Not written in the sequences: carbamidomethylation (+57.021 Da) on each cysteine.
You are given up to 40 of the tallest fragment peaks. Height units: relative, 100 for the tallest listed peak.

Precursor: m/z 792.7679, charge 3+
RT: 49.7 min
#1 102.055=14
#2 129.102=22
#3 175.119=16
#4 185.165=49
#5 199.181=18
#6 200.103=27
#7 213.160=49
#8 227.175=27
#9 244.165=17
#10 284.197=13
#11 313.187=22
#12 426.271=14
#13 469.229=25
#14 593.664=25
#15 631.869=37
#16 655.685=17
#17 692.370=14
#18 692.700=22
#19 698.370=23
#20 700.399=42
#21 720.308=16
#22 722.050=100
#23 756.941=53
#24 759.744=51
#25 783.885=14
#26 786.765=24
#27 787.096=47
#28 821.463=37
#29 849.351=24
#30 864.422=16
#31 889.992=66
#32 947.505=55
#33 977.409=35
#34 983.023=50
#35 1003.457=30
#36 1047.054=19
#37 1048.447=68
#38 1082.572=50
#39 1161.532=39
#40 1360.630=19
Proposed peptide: VLAQADHELHGAQLSLRPAPPR (strong)
Molecular formula: C104H170N34O30
Theoretical neutral mass: 2375.2822 Da
Precursor error: -0.1 ppm
Matched intensity: 66%
Bonds covered: 11 of 21
Protein: Protein mono-ADP-ribosyltransferase PARP10 (PARP10, Q53GL7)
Location: 65-86
Taxon: Homo sapiens
Neutral mass: 2375.282 Da
Fragment ions:
- immonium E, 102.055
- y1, 175.119
- a2, 185.165
- internal AQ, 200.103
- b2, 213.160
- b3, 284.197
- internal LAQ, 313.187
- y12++, 631.869
- y19+++, 698.370
- y13++, 700.399
- y20+++, 722.050
- y14++, 756.941
- y21+++, 759.744
- parent-H2O+++, 786.765
- parent-NH3+++, 787.096
- y15++, 821.463
- b8, 864.422
- y16++, 889.992
- y17++, 947.505
- y18++, 983.023
- y19++, 1047.054
- y20++, 1082.572

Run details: The sample originates from Homo sapiens. The protease here was trypsin. Precursor fragmentation: HCD.